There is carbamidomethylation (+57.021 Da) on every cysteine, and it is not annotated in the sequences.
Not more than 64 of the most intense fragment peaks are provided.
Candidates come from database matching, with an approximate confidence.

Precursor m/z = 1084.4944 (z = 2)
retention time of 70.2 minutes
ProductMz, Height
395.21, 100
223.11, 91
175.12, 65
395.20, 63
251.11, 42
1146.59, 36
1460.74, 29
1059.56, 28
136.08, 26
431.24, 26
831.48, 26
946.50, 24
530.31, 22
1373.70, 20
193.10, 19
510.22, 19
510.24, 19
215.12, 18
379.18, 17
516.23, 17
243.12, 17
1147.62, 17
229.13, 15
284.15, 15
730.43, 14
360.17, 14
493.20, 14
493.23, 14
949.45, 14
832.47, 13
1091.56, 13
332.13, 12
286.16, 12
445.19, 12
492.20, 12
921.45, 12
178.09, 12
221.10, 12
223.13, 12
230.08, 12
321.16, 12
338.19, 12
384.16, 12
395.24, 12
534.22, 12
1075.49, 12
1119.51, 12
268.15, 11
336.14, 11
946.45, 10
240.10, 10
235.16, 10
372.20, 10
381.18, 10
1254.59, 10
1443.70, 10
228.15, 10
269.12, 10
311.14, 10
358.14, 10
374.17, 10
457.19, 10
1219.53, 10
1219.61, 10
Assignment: SYLGNREEGLYFTGAN[Deamidated]GYR
Certainty: fairly high, 90%
Not ruled out: none
Elemental formula: C96H138N26O32
Share of listed intensity explained: 30%
Backbone bonds with an ion: 6 of 18
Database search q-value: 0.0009
Neutral mass: 2166.974 Da
Order not shown by the fragments: S1-Y2, L3-E8, G9-A15
Explained peaks:
ion	m/z
y1+	175.12
y2+	338.19
y3+	395.21
y4+	510.24
y11+	1219.61
b2+	251.11
b8+	949.45
y2-NH3+	321.16
a2+	223.11

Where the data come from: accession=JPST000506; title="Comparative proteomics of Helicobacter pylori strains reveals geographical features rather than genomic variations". Conditions of this sample: organism: Helicobacter pylori. Peptides were produced with trypsin as the protease.